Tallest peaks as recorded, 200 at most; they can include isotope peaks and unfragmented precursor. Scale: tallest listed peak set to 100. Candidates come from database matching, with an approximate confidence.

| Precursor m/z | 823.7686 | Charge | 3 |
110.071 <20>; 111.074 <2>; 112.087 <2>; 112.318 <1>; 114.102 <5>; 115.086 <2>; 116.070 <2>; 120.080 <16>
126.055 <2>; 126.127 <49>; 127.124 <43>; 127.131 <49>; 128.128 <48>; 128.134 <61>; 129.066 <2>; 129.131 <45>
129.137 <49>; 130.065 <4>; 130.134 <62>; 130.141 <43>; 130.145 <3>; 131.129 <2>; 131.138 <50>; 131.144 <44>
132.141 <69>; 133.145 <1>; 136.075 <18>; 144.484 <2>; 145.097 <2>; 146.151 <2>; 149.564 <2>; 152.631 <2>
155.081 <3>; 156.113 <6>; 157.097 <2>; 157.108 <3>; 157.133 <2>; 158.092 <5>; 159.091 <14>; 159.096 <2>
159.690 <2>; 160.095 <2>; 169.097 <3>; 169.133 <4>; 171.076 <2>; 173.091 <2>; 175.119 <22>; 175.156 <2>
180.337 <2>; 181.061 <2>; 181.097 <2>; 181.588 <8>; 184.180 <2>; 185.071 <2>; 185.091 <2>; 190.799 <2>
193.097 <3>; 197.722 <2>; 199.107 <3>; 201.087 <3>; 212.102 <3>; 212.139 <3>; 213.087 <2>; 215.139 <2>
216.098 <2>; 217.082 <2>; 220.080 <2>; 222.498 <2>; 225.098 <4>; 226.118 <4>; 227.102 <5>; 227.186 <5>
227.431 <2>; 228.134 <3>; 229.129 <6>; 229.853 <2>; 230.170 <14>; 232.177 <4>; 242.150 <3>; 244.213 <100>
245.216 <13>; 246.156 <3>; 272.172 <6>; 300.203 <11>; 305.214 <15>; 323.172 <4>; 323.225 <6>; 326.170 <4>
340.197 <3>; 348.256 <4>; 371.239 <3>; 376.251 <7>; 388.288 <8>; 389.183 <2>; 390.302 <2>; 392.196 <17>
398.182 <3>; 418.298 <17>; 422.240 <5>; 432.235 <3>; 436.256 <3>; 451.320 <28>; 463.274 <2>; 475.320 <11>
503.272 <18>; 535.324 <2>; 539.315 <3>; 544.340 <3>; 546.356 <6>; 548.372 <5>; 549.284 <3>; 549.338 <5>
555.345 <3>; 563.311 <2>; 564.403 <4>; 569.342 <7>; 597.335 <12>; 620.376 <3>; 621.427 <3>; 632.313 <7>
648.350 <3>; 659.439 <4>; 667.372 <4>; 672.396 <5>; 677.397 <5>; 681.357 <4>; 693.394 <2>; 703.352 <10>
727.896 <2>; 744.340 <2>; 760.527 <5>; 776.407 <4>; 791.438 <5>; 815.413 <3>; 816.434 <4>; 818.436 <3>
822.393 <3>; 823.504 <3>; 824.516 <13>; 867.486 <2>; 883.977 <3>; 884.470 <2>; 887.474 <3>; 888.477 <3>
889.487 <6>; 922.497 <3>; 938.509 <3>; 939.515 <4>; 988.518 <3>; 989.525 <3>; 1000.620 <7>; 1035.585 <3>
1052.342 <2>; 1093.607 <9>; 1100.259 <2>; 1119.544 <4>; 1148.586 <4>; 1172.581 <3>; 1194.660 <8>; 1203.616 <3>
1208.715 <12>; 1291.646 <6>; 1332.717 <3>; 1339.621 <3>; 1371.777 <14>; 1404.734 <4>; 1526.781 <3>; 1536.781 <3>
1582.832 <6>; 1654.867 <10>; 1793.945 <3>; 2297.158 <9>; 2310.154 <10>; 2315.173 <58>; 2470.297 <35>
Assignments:
- 132.14: reporter
- 130.13: reporter
- 128.13: reporter
- 131.14: reporter
- 126.13: reporter
- 129.14: reporter
- 127.13: reporter
- 128.13: reporter
- 129.13: reporter
- 131.14: reporter
- 127.12: reporter
- 130.14: reporter
- 175.12: y1
- 503.27: y4
- 305.21: whole tag
- 159.09: imm W
- 703.35: y6
- 632.31: y5
- 229.13: y2-NH3
- 158.09: y1-NH3
- 816.43: y7
- 989.53: y9 iso1
- 988.52: y9
- 1203.62: y11
- 246.16: y2
- 157.11: y1-H2O
- 130.15: reporter
- 371.24: b4-H2O^2+
- 432.24: y3
- 887.47: y8
- 160.10: imm W iso1
- 112.09: imm R-NH3
- 133.15: reporter
Sequence: (tmtpro)-QRAVC(cam)M(ox)LSNTTAIAEAWAR
Match probability: 0.90
Elemental formula: C98[13C]7H174N30[15N]2O32S2
Share of listed intensity explained: 47%
Backbone bonds with an ion: 10 of 18
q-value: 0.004
Residues the ladder does not order: Q1-S8, N9-T10

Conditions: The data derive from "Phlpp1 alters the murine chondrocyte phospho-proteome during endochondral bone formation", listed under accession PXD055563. Derived from Mus musculus. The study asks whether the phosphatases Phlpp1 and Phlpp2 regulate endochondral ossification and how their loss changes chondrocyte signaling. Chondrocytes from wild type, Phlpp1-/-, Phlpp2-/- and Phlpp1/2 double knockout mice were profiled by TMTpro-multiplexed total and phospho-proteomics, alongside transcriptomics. Sample conditions: material: chondrocytes; extract: total protein (unenriched); fraction: 03. The digesting enzyme was trypsin. Note that the instrument was Orbitrap Fusion Lumos.